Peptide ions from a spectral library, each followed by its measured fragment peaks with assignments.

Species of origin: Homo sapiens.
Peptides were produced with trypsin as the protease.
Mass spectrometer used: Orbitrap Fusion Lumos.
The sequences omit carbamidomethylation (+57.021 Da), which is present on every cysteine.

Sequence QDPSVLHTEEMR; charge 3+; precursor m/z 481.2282
129.102, 0.42
130.086, 0.12
136.075, 0.20
147.112, 0.25
157.097, 0.13 "internal PS-CO"
159.112, 0.14
167.081, 0.16 "internal PS-H2O"
175.119, 0.24 "y1"
178.216, 0.22
181.060, 0.44
185.092, 0.22 "internal PS"
187.143, 0.42
198.087, 0.37
199.071, 0.17
215.139, 0.12
216.097, 0.14 "a2"
217.082, 0.23
226.082, 0.33 "b2-H2O"
227.066, 0.25 "b2-NH3"
244.093, 0.20 "b2"
244.165, 0.46
249.160, 0.33
251.150, 0.14 "internal LH"
260.197, 0.25
266.150, 0.19 "internal PSV-H2O"
284.160, 0.31 "internal PSV"
288.119, 0.13
306.159, 0.47 "y2"
343.685, 0.27
392.674, 0.24 "y6-H2O^2"
394.197, 0.24
400.201, 0.34 "y10^3"
401.679, 0.38 "y6^2"
435.204, 0.15 "y3"
449.215, 0.18 "y7-H2O^2"
458.221, 0.26 "y7^2"
460.288, 0.13
471.766, 0.14
475.226, 0.29 "precursor-H2O^3"
507.754, 0.12 "y8^2"
509.235, 0.13 "b5-H2O"
542.266, 0.20 "y9-H2O^2"
551.271, 0.54 "y9^2"
564.244, 0.29 "y4"
575.317, 0.33
590.790, 0.11 "y10-H2O^2"
591.291, 0.11 "y10-H2O^2+i"
599.327, 0.24
599.798, 0.61 "y10^2"
622.318, 0.15 "b6-H2O"
665.292, 1.00 "y5"
669.326, 0.16
674.383, 0.12
686.361, 0.48
717.331, 0.59
745.417, 0.25
746.399, 0.44
784.340, 0.12 "y6-H2O"
802.351, 0.87 "y6"
832.390, 0.16
847.425, 0.33
915.433, 0.45 "y7"
1014.496, 0.11 "y8"
1101.531, 0.14 "y9"
Est. probability: 0.99

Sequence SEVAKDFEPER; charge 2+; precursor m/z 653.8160
120.081, 0.04 "imm F"
122.346, 0.02
129.102, 0.18
147.112, 0.05
159.113, 0.04
169.097, 0.05
169.132, 0.09
173.128, 0.04
175.118, 0.11 "y1"
178.215, 0.09
189.087, 0.10 "a2"
200.139, 0.08 "internal AK"
201.124, 0.03
201.813, 0.03
217.082, 0.26 "b2"
217.136, 0.12
240.134, 0.07
265.251, 0.03
316.150, 0.17 "b3"
369.178, 0.05 "b4-H2O"
387.183, 0.04 "b4"
401.214, 0.13 "y3"
460.727, 0.09 "y7^2"
496.244, 0.06 "y8^2"
512.756, 0.18
545.778, 0.10 "y9^2"
551.281, 0.06
561.283, 1.00
582.288, 0.05
616.612, 0.06
630.311, 0.05 "b6"
635.328, 0.04
644.808, 0.05 "precursor-H2O^2"
677.325, 0.19 "y5"
756.866, 0.06
792.352, 0.37 "y6"
840.408, 0.04
858.900, 0.18
920.451, 0.19 "y7"
921.439, 0.08
924.425, 0.10
927.442, 0.07
991.483, 0.23 "y8"
1000.511, 0.05
1024.504, 0.23
1090.547, 0.08 "y9"
1112.855, 0.04
1121.566, 0.10
Est. probability: 0.99